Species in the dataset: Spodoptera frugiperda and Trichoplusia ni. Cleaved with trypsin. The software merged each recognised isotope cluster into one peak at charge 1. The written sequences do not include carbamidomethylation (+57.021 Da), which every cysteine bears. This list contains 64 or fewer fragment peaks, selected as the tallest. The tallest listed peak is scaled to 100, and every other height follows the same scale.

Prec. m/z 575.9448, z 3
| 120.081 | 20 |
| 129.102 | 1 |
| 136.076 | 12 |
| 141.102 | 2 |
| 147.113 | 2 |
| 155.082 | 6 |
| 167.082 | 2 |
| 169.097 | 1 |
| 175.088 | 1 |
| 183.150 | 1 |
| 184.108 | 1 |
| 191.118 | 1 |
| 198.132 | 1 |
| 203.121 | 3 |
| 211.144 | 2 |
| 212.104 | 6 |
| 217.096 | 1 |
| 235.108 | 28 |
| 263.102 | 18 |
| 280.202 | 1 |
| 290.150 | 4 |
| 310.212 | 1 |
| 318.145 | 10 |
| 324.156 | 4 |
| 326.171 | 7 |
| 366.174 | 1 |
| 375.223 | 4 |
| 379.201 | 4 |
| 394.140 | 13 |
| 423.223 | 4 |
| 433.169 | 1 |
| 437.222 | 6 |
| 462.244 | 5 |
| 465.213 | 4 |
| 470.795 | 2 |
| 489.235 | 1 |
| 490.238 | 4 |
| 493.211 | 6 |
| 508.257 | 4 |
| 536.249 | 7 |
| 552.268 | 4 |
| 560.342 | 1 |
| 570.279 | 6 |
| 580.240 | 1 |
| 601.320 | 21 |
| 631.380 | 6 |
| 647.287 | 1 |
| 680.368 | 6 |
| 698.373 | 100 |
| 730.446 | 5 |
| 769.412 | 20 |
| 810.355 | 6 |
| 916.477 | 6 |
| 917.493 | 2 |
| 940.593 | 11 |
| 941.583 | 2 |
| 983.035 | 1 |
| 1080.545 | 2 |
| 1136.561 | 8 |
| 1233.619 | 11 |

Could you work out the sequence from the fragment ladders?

Charge 3+ and m/z 575.9448 put the neutral mass of the precursor at 1724.813 Da.

y series, C-terminal end first, starting from the mass of water plus a proton (19.018):
y1 147.113: +128.095 = K
y3 375.223: +228.110 = a mass that would fit D + L/I, or E + V, or M + P
y5 601.320: +226.097 = a mass that would fit E + P
y6 698.373: +97.053 = P
y7 769.412: +71.039 = A
y8 916.477: +147.065 = F
y10 1136.561: +220.084 = a mass that would fit G + Y
y11 1233.619: +97.058 = P
MH+ - last y ion: 492.20 = an open gap

The b series is read from the N-terminus and starts from a proton (1.007):
b2 263.102: +262.095 = a mass that would fit D + F, or M + M
b3 394.140: +131.038 = M
b4 493.211: +99.071 = V
b6 647.287: +154.076 = a mass that would fit G + P
b7 810.355: +163.068 = Y

b 647.287 plus y 1136.561 differs from the neutral mass plus two protons by 57.02 = G

That gives (262.095 Da)MVPGYFAP(226.097 Da)(228.110 Da)K; these steps do not settle the rest.

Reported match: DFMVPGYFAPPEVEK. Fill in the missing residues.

262.095 Da is DF, whose residues add up to 262.095.
226.097 Da is PE, whose residues add up to 226.095.
228.110 Da is VE, whose residues add up to 228.111.
Calculated mass 1724.812 Da; observed 1724.813 Da.

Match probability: 0.99
Marked peaks: [(698.37, "y6"), (235.11, "a2"), (601.32, "y5"), (120.08, "Imm-F"), (769.41, "y7"), (263.10, "b2"), (394.14, "b3"), (136.08, "Imm-Y"), (1233.62, "y11"), (318.15, "PGY internal"), (1136.56, "y10"), (326.17, "PEV internal"), (536.25, "PGYFA internal"), (916.48, "y8"), (810.36, "b7"), (680.37, "y6-H2O"), (493.21, "b4"), (155.08, "PG internal"), (552.27, "PPEVE internal"), (423.22, "PPEV internal"), (465.21, "PGYF internal"), (375.22, "y3"), (324.16, "PPE internal"), (141.10, "AP-CO internal"), (147.11, "y1"), (129.10, "y1-H2O"), (169.10, "AP internal"), (647.29, "b6")]